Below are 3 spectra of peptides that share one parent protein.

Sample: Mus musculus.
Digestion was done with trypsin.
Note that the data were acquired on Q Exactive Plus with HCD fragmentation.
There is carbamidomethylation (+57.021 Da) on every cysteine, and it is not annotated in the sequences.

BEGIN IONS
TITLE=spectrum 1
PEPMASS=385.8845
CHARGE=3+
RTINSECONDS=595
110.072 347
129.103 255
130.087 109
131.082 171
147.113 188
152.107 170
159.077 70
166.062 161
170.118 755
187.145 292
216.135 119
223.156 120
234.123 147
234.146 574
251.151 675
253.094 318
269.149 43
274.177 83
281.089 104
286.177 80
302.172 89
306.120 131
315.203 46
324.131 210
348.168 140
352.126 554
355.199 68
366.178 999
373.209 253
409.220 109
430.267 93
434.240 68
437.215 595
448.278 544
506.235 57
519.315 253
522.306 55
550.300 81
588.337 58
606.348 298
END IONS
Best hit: LHDALSAK[hydroxyisobutyryl]SK [90%]
What each peak is: 110.072 is imm H, 129.103 is y1-18, 130.087 is y1-17, 131.082 is int. SA-28, 147.113 is y1, 159.077 is int. SA, 216.135 is y2-18, 223.156 is a2, 234.146 is y2, 251.151 is b2, 253.094 is int. HD, 274.177 is int. K[hydroxyisobutyryl]S-28, 286.177 is int. AK[hydroxyisobutyryl], 302.172 is int. K[hydroxyisobutyryl]S, 324.131 is int. HDA, 348.168 is b3-18, 355.199 is int. SAK[hydroxyisobutyryl]-18, 366.178 is b3, 373.209 is int. SAK[hydroxyisobutyryl], 409.220 is a4, 430.267 is y3-18, 437.215 is b4, 448.278 is y3, 519.315 is y4, 522.306 is a5, 550.300 is b5, 588.337 is y5-18, 606.348 is y5

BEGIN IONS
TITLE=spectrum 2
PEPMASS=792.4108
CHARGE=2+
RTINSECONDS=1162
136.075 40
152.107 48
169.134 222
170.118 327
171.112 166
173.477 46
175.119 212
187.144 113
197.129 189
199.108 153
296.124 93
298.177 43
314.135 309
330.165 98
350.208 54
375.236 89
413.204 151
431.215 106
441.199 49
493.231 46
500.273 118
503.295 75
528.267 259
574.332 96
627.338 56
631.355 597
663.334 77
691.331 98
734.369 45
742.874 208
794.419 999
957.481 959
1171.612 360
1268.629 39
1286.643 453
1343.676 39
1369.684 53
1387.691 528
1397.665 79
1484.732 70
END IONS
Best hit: VPTDK[hydroxyisobutyryl]YYGAQTVR [90%]
What each peak is: 136.075 is imm Y, 169.134 is a2, 171.112 is int. PT-28, 175.119 is y1, 197.129 is b2, 199.108 is int. PT, 296.124 is int. PTD-18, 298.177 is b3, 314.135 is int. PTD, 330.165 is int. DK[hydroxyisobutyryl], 375.236 is y3, 413.204 is b4, 431.215 is int. TDK[hydroxyisobutyryl], 493.231 is int. DK[hydroxyisobutyryl]Y, 503.295 is y4, 528.267 is int. PTDK[hydroxyisobutyryl], 574.332 is y5, 627.338 is b5, 631.355 is y6, 691.331 is int. PTDK[hydroxyisobutyryl]Y, 742.874 is y12^2, 794.419 is y7, 957.481 is y8, 1171.612 is y9, 1268.629 is y10-18, 1286.643 is y10, 1369.684 is y11-18, 1387.691 is y11, 1484.732 is y12

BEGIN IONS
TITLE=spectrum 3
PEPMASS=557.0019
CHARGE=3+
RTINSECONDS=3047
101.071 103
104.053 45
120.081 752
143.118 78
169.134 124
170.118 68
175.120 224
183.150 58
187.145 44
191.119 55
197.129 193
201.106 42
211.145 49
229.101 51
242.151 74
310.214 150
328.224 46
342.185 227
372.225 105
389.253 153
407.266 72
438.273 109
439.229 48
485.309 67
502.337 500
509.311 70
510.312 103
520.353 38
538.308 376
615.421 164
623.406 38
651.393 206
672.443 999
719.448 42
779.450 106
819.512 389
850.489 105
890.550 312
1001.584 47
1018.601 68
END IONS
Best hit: MPIPVIQAFGILK[hydroxyisobutyryl]R [90%]
What each peak is: 101.071 is imm Q, 104.053 is imm M, 120.081 is imm F, 169.134 is int. PV-28, 175.120 is y1, 183.150 is int. PI-28, 197.129 is int. PV, 201.106 is a2, 211.145 is int. PI, 229.101 is b2, 242.151 is int. IQ, 310.214 is int. IPV, 328.224 is int. LK[hydroxyisobutyryl], 342.185 is b3, 372.225 is y2-17, 389.253 is y2, 407.266 is int. PIPV, 438.273 is int. PVIQ, 485.309 is y3-17, 502.337 is y3, 509.311 is int. PVIQA, 510.312 is a5, 520.353 is int. PIPVI, 538.308 is b5, 615.421 is y4, 651.393 is b6, 672.443 is y5, 779.450 is b7, 819.512 is y6, 850.489 is b8, 890.550 is y7, 1001.584 is y8-17, 1018.601 is y8

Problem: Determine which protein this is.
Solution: Fumarate hydratase, mitochondrial (Fh, P97807).

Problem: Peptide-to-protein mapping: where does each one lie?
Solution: VPTDKYYGAQTVR (59-71), MPIPVIQAFGILKR (85-98), LHDALSAKSK (211-220).

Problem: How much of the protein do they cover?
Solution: The peptides cover 37 of the 507 residues, i.e. 7%.